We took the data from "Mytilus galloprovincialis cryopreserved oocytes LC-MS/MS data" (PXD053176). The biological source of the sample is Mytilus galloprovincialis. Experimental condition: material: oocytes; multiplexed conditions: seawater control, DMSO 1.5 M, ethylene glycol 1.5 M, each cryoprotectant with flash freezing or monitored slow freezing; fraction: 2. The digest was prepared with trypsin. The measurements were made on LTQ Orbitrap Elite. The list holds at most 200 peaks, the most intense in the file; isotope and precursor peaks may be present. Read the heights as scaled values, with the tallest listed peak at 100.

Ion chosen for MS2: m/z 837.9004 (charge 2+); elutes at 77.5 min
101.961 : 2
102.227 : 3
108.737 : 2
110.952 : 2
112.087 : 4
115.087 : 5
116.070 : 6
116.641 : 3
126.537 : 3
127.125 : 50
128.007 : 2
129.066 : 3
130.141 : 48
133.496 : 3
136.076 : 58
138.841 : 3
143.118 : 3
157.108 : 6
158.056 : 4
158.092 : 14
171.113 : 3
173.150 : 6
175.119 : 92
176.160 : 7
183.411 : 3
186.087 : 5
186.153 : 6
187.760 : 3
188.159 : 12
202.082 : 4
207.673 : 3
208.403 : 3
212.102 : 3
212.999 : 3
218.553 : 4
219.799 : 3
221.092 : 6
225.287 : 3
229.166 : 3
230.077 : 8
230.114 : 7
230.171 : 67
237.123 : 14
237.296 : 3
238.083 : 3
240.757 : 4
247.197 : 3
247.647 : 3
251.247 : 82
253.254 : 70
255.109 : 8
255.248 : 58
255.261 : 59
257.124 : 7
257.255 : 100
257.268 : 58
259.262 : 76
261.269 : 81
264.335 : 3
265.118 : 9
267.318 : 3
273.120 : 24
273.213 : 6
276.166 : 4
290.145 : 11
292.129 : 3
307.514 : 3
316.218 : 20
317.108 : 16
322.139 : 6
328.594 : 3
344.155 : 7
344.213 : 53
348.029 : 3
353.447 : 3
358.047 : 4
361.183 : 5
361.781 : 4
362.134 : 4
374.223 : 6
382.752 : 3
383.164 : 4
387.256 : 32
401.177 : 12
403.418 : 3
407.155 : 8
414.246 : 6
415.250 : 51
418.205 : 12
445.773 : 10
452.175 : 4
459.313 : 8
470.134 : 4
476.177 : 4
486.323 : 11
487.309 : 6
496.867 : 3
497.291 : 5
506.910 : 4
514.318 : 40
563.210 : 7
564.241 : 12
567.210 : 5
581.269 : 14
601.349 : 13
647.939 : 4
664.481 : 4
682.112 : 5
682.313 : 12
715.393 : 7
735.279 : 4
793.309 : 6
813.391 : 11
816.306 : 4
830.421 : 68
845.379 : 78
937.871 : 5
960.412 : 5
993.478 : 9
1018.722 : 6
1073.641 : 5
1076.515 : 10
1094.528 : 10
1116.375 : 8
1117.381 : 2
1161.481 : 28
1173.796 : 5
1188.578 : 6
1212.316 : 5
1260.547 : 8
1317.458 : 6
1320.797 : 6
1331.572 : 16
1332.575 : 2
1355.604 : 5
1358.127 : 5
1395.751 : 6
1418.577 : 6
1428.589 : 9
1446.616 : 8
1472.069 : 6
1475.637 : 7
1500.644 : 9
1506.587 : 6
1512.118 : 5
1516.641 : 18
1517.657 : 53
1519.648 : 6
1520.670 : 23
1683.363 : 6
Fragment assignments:
175.119  y1 +R
290.145  y2 +D
361.183  y3 +A
418.205  y4 +G
581.269  y5 +Y
682.313  y6 +T
845.379  y7 +Y
960.412  y8 +D
1161.481  y10 +SN
1260.547  y11 +V
1331.572  y12 +A
344.213  b1 +[+229.1629]-N
415.250  b2 +A
514.318  b3 +V
601.349  b4 +S
715.393  b5 +N
830.421  b6 +D
993.478  b7 +Y
1094.528  b8 +T
157.108  y1-H2O
158.092  y1-NH3
273.120  y2-NH3
344.155  y3-NH3
401.177  y4-NH3
564.241  y5-NH3
497.291  b3-NH3
813.391  b6-NH3
1076.515  b8-H2O
316.218  a1
387.256  a2
486.323  a3
292.129  internal YGA
317.108  internal SND
322.139  internal TYG
407.155  internal YGAD
112.087  imm. R-NH3
136.076  imm. Y
230.171  tag ion
127.125  reporter
130.141  reporter
1332.575  y12 isotope
Rank 1: [+229.1629]-NAVSNDYTYGADR (confidence 0.99)
Modified residues: a TMT 6/10/11-plex tag on the N-terminus
Share of listed intensity explained: 45%
Residues whose order the peaks leave open: none